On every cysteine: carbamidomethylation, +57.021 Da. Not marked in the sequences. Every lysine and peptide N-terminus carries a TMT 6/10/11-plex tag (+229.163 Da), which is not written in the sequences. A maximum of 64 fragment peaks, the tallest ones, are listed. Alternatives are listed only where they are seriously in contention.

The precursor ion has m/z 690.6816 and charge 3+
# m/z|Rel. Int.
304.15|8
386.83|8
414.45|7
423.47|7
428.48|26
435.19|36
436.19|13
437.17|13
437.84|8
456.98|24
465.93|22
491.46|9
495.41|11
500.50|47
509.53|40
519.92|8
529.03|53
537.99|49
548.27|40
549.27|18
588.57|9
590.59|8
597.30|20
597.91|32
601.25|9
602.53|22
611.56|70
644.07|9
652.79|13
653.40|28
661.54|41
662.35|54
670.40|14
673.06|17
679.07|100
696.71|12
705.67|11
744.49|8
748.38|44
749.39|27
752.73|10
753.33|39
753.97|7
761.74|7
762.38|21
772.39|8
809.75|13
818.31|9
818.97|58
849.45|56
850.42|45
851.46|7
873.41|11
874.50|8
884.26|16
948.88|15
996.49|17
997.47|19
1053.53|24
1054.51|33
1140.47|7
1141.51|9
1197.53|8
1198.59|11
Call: HSFGGGTGSGFTSLLMER [0.99]
PTMs: only the fixed ones | Error: +1.3 ppm | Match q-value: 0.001 | Specificity: one end was not made by the enzyme | Order taken from the database: H1-F3
What each peak is:
m/z 304.15: y2
m/z 435.19: y3
m/z 548.27: y4
m/z 748.38: y6
m/z 849.45: y7
m/z 996.49: y8
m/z 1053.53: y9
m/z 1140.47: y10
m/z 1197.53: y11
m/z 601.25: b3
m/z 772.39: b6
m/z 386.83: b6(2+)
m/z 873.41: b7
m/z 465.93: b8(2+)
m/z 509.53: b9(2+)
m/z 537.99: b10(2+)
m/z 611.56: b11(2+)
m/z 705.67: b13(2+)
m/z 762.38: b14(2+)
m/z 818.31: b15(2+)
m/z 884.26: b16(2+)
m/z 948.88: b17(2+)
m/z 602.53: b11-H2O(2+)
m/z 652.79: b12-H2O(2+)
m/z 744.49: a6
m/z 661.54: y5 or b12(2+)
m/z 436.19: y3 13C
m/z 549.27: y4 13C
m/z 749.39: y6 13C

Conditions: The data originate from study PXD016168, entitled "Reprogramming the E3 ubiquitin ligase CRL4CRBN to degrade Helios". Source organism: Homo sapiens. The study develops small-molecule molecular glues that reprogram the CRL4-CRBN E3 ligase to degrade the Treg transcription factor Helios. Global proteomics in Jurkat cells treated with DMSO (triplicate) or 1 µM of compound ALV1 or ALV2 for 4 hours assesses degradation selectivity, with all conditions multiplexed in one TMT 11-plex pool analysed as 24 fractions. Recorded for this sample: run type: fraction series; strain: Jurkat; material: cells; health: T-cell acute lymphoblastic leukemia cell line; time: 4 hours; tmt channels: vehicle (DMSO) x3, ALV1 1 µM, ALV2 1 µM; fraction: 4. Digested with trypsin. MS2 spectra: CID, acquired on Orbitrap Fusion Lumos. MS2 resolution: low (0.5 m/z tolerance).